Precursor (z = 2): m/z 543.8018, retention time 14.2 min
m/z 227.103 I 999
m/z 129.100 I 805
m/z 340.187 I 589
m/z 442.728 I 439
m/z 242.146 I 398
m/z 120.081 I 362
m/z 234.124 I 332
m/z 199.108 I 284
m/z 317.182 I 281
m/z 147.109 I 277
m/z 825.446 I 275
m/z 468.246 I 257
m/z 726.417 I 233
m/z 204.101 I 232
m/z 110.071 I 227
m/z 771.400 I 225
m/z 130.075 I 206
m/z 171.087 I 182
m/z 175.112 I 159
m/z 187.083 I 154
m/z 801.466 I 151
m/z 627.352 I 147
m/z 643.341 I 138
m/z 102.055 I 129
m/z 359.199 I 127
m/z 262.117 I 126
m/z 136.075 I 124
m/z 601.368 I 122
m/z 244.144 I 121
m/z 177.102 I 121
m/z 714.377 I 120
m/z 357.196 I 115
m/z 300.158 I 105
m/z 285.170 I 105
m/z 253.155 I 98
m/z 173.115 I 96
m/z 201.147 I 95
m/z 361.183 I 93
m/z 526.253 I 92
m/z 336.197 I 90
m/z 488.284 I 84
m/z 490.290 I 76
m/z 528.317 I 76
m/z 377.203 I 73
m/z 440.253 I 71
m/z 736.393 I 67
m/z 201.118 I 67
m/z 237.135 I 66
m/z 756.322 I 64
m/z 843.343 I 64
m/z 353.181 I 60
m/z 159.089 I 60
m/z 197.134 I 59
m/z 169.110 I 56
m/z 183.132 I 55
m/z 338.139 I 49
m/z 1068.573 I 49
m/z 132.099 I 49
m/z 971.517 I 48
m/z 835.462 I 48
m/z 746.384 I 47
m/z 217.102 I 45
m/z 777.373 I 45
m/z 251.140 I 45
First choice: NFVVHITEK
How sure: 0.99
Modifications: none | Formula: C50H79N13O14 | Explained intensity: 19% | Observed mass: 1085.589 Da | Stretches of unproven order: N1-F2, T7-K9
Peak labels: 102.06 (imm E) | 110.07 (imm H) | 120.08 (imm F) | 234.12 (a2) | 237.14 (y4-NH3²⁺) | 262.12 (b2) | 359.20 (y3-H2O) | 361.18 (b3) | 377.20 (y3) | 490.29 (y4) | 627.35 (y5) | 726.42 (y6)

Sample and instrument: Enzymatic digestion was performed using trypsin.